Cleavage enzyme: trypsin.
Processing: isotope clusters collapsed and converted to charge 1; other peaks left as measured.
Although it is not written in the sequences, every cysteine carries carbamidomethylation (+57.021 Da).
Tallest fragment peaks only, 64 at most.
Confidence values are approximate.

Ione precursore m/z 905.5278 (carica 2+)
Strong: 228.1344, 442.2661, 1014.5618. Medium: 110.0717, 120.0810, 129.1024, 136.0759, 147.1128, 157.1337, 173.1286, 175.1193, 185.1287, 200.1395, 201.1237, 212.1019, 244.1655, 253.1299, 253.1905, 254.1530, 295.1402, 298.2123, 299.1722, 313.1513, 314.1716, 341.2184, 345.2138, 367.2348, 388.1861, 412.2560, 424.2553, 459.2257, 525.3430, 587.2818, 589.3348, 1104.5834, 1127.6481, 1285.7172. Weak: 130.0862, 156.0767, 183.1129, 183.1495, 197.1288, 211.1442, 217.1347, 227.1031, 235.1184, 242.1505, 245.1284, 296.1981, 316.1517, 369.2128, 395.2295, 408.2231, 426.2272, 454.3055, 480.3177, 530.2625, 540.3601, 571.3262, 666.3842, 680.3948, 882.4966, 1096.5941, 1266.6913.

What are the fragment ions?
147.11 -> y1 +K; 345.21 -> y3 +PT; 442.27 -> y4 +P; 589.33 -> y5 +F; 1014.56 -> y9; 1127.65 -> y10 +L; 1285.72 -> y12 +GT; 185.13 -> b2 +AI; 298.21 -> b3 +I; 412.26 -> b4 +N; 525.34 -> b5 +I; 129.10 -> y1-H2O; 130.09 -> y1-NH3; 424.26 -> y4-H2O; 571.33 -> y5-H2O; 395.23 -> b4-NH3; 666.38 -> b7-NH3; 157.13 -> a2; 183.15 -> internal-LP-CO; 200.14 -> internal-IN-CO; 211.14 -> internal-LP; 212.10 -> internal-PN; 217.13 -> internal-FP-CO; 228.13 -> internal-IN; 245.13 -> internal-FP; 295.14 -> internal-PNT-H2O; 313.15 -> internal-PNT; 341.22 -> internal-IIN; 369.21 -> internal-GTLP; 454.31 -> internal-IINI; 120.08 -> immonium F

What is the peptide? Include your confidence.
AIINIGTLPNTIFPPTK
ID confidence: 0.99
Alternative assignments: none